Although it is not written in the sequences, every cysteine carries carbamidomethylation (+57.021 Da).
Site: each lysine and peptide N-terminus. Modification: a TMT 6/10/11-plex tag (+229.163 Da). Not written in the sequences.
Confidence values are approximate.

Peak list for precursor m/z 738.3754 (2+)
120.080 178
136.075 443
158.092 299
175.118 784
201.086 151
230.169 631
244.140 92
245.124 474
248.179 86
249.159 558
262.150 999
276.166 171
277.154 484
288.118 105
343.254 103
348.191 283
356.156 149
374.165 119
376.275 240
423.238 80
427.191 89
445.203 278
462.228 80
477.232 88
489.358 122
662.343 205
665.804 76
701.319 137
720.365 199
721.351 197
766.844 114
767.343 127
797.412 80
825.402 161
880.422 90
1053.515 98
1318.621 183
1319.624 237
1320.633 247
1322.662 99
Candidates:
  GNFNYVEFTR (confidence 99%)
Mods: only the fixed ones | Formula: C65[13C]4H99N16[15N]O19 | Calculated monoisotopic mass: 1474.7408 Da | Explained intensity: 34% | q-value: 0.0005 | Species: Homo sapiens | Order not shown by the fragments: G1-N4, V6-E7
Peak assignments: y1 +R (175.118), y2 +T (276.166), y3 +F (423.238), b4 (662.343), b5 +Y (825.402), b7 +VE (1053.515), y1-NH3 (158.092), a5 (797.412), int VEFT (477.232), immonium F (120.080), immonium Y (136.075), tag ion (230.169)

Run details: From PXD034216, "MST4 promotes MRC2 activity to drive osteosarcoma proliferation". The sample was obtained from Homo sapiens. Digestion was done with trypsin. Tandem mass spectra were obtained on Orbitrap Fusion by means of HCD fragmentation.